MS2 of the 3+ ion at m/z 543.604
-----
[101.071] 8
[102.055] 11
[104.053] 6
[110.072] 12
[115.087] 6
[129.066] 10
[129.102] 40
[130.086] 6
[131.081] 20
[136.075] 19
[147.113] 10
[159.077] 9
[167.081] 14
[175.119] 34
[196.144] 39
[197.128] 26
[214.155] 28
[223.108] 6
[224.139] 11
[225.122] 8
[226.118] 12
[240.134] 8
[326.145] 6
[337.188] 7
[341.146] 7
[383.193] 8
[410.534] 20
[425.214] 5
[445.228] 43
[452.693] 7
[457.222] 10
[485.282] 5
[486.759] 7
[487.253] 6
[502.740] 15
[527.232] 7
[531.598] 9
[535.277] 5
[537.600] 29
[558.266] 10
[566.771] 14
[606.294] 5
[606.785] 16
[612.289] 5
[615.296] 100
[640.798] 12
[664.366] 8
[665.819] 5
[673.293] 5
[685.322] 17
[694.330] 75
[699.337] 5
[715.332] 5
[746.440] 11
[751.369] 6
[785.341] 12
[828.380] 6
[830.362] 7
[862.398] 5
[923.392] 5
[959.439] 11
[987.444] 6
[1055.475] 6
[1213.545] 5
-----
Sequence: QIGTPQDSEQVRDR, 99%
Modified residues: none; Molecular formula: C65H109N23O26; Calculated monoisotopic mass: 1627.7914 Da; Explained intensity: 54%; Bonds covered: 8 of 13; Observed mass: 1627.790 Da; Residues the ladder does not order: Q1-I2, S8-E9, Q10-D13
Marked peaks:
101.071,a1
102.055,immonium E
131.081,internal GT-CO
159.077,internal GT
175.119,y1
214.155,a2
224.139,b2-H2O
225.122,b2-NH3
226.118,internal PQ
337.188,y5++
341.146,internal PQD
383.193,b4-NH3
445.228,y7++
502.740,y8++
537.600,p-H2O+++
566.771,y9++
606.294,y10-H2O++
606.785,y10-NH3++
615.296,y10++
665.819,y11++
685.322,y12-H2O++
694.330,y12++
987.444,y8-NH3

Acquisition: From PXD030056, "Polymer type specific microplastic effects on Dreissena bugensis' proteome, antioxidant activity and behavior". The sample analysed here came from Dreissena rostriformis bugensis. Recorded for this sample: material: digestive gland. Enzyme used for proteolysis: trypsin. The instrument used was Q Exactive HF-X.